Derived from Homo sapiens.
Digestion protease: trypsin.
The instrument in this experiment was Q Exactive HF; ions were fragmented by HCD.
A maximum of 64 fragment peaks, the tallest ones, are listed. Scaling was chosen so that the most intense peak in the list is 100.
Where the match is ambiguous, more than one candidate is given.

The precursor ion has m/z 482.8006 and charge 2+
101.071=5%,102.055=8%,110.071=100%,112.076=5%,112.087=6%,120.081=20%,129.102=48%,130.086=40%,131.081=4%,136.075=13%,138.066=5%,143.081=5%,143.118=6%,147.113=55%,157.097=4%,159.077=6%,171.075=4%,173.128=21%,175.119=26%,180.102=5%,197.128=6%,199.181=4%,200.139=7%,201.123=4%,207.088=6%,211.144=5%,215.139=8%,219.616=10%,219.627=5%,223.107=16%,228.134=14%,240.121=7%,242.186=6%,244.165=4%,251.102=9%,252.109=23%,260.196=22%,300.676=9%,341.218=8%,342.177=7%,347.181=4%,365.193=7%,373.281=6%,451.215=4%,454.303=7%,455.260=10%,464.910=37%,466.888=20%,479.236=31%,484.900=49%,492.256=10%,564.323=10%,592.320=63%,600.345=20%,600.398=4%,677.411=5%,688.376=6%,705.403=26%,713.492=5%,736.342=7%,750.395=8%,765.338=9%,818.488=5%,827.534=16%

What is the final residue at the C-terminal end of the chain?
Lysine, K.

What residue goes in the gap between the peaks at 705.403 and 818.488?
The spacing of 113.085 matches leucine or isoleucine (L/I), whose residue mass is 113.084.

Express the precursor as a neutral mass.
With 1.00728 as the proton mass, (m/z − 1.00728) × 2 = 963.587 Da.

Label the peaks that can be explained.
147.113	y1 +K
260.196	y2 +L
373.281	y3 +L
244.165	y4^2+ +N
713.492	y6 +II
827.534	y7 +N
252.109	b2 +HN
365.193	b3 +I
592.320	b5 +IN
705.403	b6 +L
818.488	b7 +L
129.102	y1-H2O
130.086	y1-NH3
242.186	y2-H2O
347.181	b3-H2O
688.376	b6-NH3
564.323	a5
677.411	a6
200.139	int NI-CO
228.134	int NI
341.218	int NII
454.303	int IINL
455.260	int NIIN
110.071	H immonium

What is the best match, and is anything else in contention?
HNIINLLK
Confidence: 0.99